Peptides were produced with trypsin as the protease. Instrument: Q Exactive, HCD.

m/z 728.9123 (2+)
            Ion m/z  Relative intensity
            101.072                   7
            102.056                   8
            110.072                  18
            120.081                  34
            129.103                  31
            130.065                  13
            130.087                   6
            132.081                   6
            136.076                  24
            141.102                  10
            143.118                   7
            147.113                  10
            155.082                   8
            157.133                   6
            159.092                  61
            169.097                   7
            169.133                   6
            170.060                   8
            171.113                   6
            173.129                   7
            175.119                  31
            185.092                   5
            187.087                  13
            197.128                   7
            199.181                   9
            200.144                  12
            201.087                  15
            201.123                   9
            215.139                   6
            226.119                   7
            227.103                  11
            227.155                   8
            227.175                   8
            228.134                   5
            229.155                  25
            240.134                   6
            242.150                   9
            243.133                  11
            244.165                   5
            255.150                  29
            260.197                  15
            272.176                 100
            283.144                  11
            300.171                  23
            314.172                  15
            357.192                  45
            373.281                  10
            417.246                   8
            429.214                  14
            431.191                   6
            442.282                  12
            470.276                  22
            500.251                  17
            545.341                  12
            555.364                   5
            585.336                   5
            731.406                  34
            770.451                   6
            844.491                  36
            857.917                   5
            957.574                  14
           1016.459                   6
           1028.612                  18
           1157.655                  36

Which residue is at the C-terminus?
Arginine (R).

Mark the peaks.
- imm. E, 102.056
- internal IG-28, 143.118
- imm. W, 159.092
- internal IG, 171.113
- y1, 175.119
- internal II-28, 199.181
- internal EA, 201.087
- internal IE-28, 215.139
- internal II, 227.175
- internal IE, 243.133
- a2, 272.176
- b2, 300.171
- internal IEA, 314.172
- y3, 417.246
- b3, 429.214
- b4, 500.251
- y4, 545.341
- y6, 731.406
- y7, 844.491
- y8, 957.574
- y9, 1028.612
- y10, 1157.655

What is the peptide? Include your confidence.
WIEAIIGEKLER (confidence 99%)

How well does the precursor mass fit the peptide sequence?
That is an error of +1.0 ppm, since the calculated m/z is 728.9116.

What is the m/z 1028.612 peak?
Ion: y9. m/z: 1028.612. Corresponds to the last 9 residues (AIIGEKLER), charge 1+.

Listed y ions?
y1, y3, y4, y6, y7, y8, y9 and y10.